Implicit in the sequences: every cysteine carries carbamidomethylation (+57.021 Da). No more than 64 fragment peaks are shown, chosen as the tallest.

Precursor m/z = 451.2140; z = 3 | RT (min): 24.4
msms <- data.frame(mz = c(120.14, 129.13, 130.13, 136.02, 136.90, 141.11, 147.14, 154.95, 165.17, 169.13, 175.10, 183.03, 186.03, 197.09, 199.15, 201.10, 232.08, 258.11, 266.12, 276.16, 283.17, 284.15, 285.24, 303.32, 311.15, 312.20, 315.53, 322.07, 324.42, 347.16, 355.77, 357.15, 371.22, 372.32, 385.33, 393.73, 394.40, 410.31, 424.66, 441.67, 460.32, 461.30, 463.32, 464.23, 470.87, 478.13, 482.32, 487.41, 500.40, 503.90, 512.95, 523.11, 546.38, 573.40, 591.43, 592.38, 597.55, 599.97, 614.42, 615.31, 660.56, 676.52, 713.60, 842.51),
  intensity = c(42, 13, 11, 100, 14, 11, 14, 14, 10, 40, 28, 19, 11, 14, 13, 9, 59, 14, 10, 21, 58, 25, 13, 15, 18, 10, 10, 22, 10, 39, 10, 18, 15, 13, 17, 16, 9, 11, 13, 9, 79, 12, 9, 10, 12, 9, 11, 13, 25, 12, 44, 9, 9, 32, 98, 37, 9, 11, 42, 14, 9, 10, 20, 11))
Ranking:
1. YFQAEVNDTHK (very high, 99%)
Formula: C60H86N16O20
Precursor mass error: -0.2 ppm
Bonds covered: 7 of 10
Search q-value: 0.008
Species: Methylorubrum extorquens
Observed mass: 1350.620 Da
Order taken from the database: Y1-F2, Q3-A4, T9-H10
Labelled peaks: 120.14 F immonium | 136.02 Y immonium | 147.14 y1 | 283.17 a2 | 311.15 b2 | 385.33 y3 | 482.32 y4-H2O or a4 | 500.40 y4 | 614.42 y5 | 615.31 y5 13C | 713.60 y6 | 842.51 y7

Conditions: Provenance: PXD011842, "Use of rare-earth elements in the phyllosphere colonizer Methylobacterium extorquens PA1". The biological source of the sample is Methylorubrum extorquens PA1. Protein cleavage by trypsin. Instrument = Orbitrap Fusion; fragmentation = HCD. Fragments were measured at unit resolution, so match them within 0.5 m/z.